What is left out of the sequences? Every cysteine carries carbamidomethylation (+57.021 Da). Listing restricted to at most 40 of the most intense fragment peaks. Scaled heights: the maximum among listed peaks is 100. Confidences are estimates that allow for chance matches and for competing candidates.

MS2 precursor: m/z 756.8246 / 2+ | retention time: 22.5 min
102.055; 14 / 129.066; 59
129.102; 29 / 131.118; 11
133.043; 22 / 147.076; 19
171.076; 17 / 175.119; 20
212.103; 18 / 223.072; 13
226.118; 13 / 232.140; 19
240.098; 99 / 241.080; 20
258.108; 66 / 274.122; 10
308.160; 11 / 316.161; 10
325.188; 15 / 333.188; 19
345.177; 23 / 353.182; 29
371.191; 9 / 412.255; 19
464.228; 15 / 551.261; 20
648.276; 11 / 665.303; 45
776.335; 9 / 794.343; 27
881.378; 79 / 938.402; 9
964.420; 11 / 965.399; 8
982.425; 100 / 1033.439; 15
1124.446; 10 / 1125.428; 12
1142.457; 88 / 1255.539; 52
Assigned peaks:
y1 +R 175.119
y2 +G 232.140
y3 +T 333.188
y4 +M 464.228
y5 +S 551.261
y6 +N 665.303
y7 +E 794.343
y8 +S 881.378
y9 +T 982.425
y10 +C 1142.457
y11 +L 1255.539
b2 +EQ 258.108
b3 +L 371.191
y3-NH3 316.161
y6-NH3 648.276
y7-H2O 776.335
y9-H2O 964.420
y9-NH3 965.399
y10-H2O 1124.446
y10-NH3 1125.428
b2-H2O 240.098
b2-NH3 241.080
b3-H2O 353.182
a1 102.055
internal-LC 274.122
immonium C(cam) 133.043
ID: EQLCTSENSMTGR 99%
Mods: only the fixed ones
Calculated mass: 1511.6344 Da
Error: +0.1 ppm
Bonds covered: 11 of 12

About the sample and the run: Experimental condition: run type: standard. Fragmentation | HCD. Sample: chemically synthesised peptides.